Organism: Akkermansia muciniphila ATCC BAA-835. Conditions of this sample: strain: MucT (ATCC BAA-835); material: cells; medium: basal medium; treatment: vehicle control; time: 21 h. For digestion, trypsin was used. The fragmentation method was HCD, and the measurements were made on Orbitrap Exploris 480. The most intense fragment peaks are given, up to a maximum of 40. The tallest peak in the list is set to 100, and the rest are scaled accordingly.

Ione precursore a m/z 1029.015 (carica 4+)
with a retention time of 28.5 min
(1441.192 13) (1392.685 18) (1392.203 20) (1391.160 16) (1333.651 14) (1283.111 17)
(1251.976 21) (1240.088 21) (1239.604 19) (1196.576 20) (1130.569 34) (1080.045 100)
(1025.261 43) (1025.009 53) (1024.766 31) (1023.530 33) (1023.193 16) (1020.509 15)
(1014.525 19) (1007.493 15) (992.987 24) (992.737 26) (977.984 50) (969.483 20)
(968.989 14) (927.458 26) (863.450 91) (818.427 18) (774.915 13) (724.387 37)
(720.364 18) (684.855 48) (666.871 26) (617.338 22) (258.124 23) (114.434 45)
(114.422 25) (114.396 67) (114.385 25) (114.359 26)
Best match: AWCPALRHLGKVDTSSMTPPANFHDDYANRPEFLKK, probability 0.60
Observed mass: 4112.031 Da
Peak assignments:
ion	m/z
y18++	1080.045
y18+++	720.364
y19++	1130.569
y21++	1239.604
y22++	1283.111
y23++	1333.651
y24++	1391.160
b2	258.124
b11++	617.338
b12++	666.871
b13++	724.387
b14++	774.915
b15++	818.427
b17++	927.458
b18++	977.984
b18-H2O++	968.989
b18-NH3++	969.483
p-NH3++++	1024.766
p-NH3++++ 13C	1025.009
p-NH3++++ 13C2	1025.261